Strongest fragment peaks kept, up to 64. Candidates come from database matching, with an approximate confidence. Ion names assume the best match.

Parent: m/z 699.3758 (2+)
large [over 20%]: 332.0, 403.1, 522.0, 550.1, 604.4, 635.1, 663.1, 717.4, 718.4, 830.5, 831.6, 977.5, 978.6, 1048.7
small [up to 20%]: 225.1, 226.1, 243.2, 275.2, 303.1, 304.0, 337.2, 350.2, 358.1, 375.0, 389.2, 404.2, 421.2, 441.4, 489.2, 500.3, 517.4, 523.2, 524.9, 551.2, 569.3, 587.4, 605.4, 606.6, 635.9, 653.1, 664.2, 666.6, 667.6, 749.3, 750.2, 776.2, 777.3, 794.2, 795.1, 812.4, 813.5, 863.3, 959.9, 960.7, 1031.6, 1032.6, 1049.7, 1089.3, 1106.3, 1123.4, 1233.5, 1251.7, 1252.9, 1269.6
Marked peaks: y2 = 275.2 | b3-H2O = 332.0 | b3 = 350.2 | y3 = 389.2 | b4-H2O = 403.1 | b4 = 421.2 | y8 2+ = 489.2 | y4-NH3 = 500.3 | y4 = 517.4 | y9 2+ = 524.9 | y5-NH3 = 587.4 | y5 = 604.4 | y5 isotope = 605.4 | y11 2+ = 635.1 | y6 = 717.4 | y6 isotope = 718.4 | y7-NH3 = 813.5 | y7 = 830.5 | y7 isotope = 831.6 | y8-NH3 = 960.7 | y8 = 977.5 | y8 isotope = 978.6 | y9-NH3 = 1031.6 | y9 = 1048.7 | y9 isotope = 1049.7 | b11 = 1251.7 | b11 isotope = 1252.9
Interpretation: EGYAFILSQNKK (almost certain)
Calculated monoisotopic mass: 1396.7351 Da | Taxon: Bacillus subtilis | Neutral mass: 1396.737 Da

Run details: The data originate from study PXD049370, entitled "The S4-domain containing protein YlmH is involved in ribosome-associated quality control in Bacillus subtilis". The sample was obtained from Bacillus subtilis subsp. subtilis str. 168. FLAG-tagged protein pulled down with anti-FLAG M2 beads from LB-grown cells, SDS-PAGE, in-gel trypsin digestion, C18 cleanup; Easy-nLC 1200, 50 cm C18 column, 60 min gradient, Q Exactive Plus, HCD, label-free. Sample conditions: strain: 168; material: cells; medium: LB; extract: anti-FLAG affinity pull-down, in-gel tryptic digest. Proteins were cut into peptides with trypsin. Acquired on Q Exactive Plus. Fragment tolerance: 0.5 m/z.